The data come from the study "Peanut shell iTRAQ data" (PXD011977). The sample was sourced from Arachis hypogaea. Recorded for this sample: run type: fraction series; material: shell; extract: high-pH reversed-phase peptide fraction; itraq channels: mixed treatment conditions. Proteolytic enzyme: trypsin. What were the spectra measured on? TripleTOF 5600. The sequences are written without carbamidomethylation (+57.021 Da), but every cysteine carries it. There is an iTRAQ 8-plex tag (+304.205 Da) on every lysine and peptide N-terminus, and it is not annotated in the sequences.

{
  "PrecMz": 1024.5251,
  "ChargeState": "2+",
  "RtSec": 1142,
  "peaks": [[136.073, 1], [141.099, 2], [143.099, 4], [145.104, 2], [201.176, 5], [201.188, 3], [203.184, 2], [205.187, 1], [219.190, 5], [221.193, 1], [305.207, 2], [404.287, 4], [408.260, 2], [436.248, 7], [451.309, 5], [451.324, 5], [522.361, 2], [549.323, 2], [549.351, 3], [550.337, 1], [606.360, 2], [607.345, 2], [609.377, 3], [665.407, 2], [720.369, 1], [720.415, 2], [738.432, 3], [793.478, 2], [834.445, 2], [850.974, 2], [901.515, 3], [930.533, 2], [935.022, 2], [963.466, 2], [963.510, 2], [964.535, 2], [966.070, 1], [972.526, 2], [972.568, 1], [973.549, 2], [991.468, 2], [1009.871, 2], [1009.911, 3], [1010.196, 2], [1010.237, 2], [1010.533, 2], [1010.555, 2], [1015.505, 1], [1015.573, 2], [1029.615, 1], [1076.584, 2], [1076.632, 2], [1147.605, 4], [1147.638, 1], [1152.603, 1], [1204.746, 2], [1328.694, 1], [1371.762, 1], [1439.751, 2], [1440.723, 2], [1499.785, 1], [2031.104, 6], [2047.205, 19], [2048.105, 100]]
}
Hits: {"MLGNNEIAYESAK": "90%"}
Elemental formula: C75[13C]14H146N22[15N]2O28S | Calculated mass: 2047.0869 Da | Precursor error: -25.0 ppm | Explained intensity: 53% | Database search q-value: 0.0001 | Precursor neutral mass: 2047.036 Da | Stretches of unproven order: E6-I7
Peak annotations: 451.32 is y1 +K, 522.36 is y2 +A, 609.38 is y3 +S, 738.43 is y4 +E, 972.53 is y6 +AY, 1328.69 is y9 +NEI, 1499.79 is y11 +GN, 436.25 is b1 +M, 606.36 is b3 +LG, 720.42 is b4 +N, 834.45 is b5 +N, 1076.58 is b7 +EI, 1147.61 is b8 +A, 408.26 is a1, 2048.11 is prec, 136.07 is Y immonium